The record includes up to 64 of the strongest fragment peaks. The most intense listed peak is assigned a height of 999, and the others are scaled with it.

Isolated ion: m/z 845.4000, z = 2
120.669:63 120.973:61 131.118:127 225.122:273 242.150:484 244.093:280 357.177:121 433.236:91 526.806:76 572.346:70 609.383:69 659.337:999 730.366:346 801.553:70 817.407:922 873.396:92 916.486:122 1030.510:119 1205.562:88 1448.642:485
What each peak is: 433.236 y4, 659.337 y6, 730.366 y7, 817.407 y8, 916.486 y9, 1030.510 y10, 1448.642 y14, 242.150 b2, 357.177 b3, 873.396 b8, 225.122 b2-NH3, 244.093 int QD
Proposed peptide: IQDSSENVSAPENTAK - confident
Chemical formula: C68H112N20O30
Calculated mass: 1688.7853 Da
Precursor error: +0.1 ppm
Matched intensity: 87%
Backbone bonds with an ion: 8 of 15
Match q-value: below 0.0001
Protein: SH3 domain-containing protein (TRIADDRAFT_50721, B3S5Q2)
Location: 331-346
Order taken from the database: I1-Q2, S4-E6, P11-E12, N13-K16

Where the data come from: This one is from Trichoplax sp. H2. Sample conditions: material: whole animals. Digestion protease: trypsin. Acquisition details: instrument Q Exactive, fragmentation HCD.